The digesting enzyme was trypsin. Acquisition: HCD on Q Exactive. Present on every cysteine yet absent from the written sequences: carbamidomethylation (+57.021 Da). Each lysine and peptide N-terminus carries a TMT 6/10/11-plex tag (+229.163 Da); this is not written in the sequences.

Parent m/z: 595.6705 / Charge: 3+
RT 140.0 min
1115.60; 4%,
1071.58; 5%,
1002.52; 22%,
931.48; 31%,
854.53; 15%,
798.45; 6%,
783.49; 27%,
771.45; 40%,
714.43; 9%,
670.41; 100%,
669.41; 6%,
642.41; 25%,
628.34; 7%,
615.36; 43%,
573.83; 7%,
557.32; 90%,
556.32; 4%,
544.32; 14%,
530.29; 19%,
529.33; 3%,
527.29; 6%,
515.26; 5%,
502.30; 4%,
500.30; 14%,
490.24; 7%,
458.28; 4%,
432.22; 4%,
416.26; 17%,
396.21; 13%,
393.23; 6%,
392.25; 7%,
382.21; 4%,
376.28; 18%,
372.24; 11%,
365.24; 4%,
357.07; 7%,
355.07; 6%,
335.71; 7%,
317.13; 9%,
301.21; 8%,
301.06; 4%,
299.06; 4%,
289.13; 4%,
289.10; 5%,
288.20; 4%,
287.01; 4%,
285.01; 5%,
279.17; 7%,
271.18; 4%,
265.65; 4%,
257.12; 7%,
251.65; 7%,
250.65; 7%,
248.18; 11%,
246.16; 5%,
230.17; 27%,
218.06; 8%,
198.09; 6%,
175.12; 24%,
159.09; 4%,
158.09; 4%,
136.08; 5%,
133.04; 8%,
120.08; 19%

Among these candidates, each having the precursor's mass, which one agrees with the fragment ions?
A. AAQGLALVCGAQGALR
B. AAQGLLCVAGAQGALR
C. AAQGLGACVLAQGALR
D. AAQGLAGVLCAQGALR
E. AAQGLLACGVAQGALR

Candidate E: AAQGLLACGVAQGALR.

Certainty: very high
Assigned peaks: y(1) = 175.12; y(2) = 288.20; y(4) = 416.26; y(5) = 544.32; y(6) = 615.36; y(7) = 714.43; y(8) = 771.45; y(9) = 931.48; y(10) = 1002.52; y(11) = 1115.60; b(1) = 301.21; b(2) = 372.24; b(3) = 500.30; b(4) = 557.32; b(5) = 670.41; b(6) = 783.49; b(7) = 854.53; b(9) = 1071.58; y(1)-17 = 158.09; y(2)-17 = 271.18; y(5)-17 = 527.29; a(4) = 529.33; a(5) = 642.41; CG internal = 218.06; AQG internal = 257.12; ACG internal = 289.10; CGV internal = 317.13; immonium C(cam) = 133.04; whole tag = 230.17